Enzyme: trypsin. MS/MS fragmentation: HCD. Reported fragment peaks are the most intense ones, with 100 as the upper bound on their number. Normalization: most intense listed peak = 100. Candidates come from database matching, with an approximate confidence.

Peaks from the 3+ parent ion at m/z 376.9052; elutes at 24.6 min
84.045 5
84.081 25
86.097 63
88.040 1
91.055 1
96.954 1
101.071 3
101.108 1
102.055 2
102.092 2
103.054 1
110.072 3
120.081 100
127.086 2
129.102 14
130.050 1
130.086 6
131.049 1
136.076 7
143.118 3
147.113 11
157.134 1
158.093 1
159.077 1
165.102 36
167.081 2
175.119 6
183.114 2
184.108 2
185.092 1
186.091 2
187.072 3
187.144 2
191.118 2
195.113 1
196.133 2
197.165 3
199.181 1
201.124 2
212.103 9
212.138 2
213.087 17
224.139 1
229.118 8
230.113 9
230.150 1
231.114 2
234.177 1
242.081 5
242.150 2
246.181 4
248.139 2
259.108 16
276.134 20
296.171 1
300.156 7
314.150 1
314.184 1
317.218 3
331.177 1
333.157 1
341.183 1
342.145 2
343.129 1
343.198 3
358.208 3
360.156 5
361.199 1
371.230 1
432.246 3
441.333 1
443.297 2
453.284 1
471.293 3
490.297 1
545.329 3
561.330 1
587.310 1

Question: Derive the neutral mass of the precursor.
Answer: 1127.694 Da, from (m/z − 1.00728) × 3.

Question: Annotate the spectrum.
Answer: {"147.11": "y1 +K", "246.18": "y2 +V", "317.22": "y3 +A", "432.25": "y4 +D", "545.33": "y5 +L", "230.15": "b2 +KT", "358.21": "b3 +Q", "471.29": "b4 +L", "129.10": "y1-18", "130.09": "y1-17", "212.14": "b2-18", "341.18": "b3-17", "453.28": "b4-18", "101.11": "a1", "443.30": "a4", "371.23": "p-17^3", "300.16": "internal LDA", "343.20": "internal TQL", "84.05": "Q-17 immonium", "84.08": "K-17 immonium", "86.10": "L/I immonium", "88.04": "D immonium", "101.07": "Q immonium"}

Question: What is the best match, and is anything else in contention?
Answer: KTQLILDAVK - 0.99